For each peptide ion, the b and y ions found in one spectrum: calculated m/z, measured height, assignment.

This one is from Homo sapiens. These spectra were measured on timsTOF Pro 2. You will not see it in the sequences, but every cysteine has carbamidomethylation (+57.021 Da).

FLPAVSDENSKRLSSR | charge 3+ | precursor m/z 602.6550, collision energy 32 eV
(261.160, 14.6) b2
(349.183, 15.6) y3
(462.267, 5.2) y4
(474.273, 21.9) y8^2
(538.794, 51.6) y9^2
(596.307, 22.9) y10^2
(639.823, 100.0) y11^2
(672.849, 13.0) b12^2
(689.358, 37.0) y12^2
(724.876, 58.3) y13^2
(773.403, 37.5) y14^2
(1278.640, 12.5) y11

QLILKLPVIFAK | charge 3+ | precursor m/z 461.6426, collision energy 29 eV
(242.150, 26.0) b2
(337.715, 64.9) y6^2
(355.234, 100.0) b3
(365.218, 49.3) y3
(478.302, 67.5) y4
(577.371, 13.0) y5
(674.424, 28.6) y6
(787.508, 28.6) y7

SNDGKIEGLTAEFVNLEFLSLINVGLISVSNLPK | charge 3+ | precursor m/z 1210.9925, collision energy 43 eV
(244.166, 78.3) y2
(471.293, 100.0) y4
(558.325, 16.7) y5
(615.310, 35.0) b6
(657.393, 18.3) y6
(744.425, 41.7) y7
(857.509, 40.0) y8
(909.449, 100.0) b17^2
(970.593, 98.3) y9
(1027.615, 75.0) y10
(1028.606, 46.7) y19^2
(1083.042, 41.7) b20^2
(1085.628, 63.3) y20^2
(1253.147, 33.3) b23^2
(1302.681, 38.3) b24^2
(1387.734, 20.0) b26^2
(1694.406, 38.3) b32^2

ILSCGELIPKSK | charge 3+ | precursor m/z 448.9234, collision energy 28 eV
(362.240, 29.6) y3
(436.266, 28.4) y8^2
(459.293, 100.0) y4
(474.238, 18.5) b4
(516.281, 16.1) y9^2
(559.797, 46.9) y10^2
(572.377, 27.1) y5
(660.302, 32.1) b6
(685.461, 12.3) y6
(814.503, 35.8) y7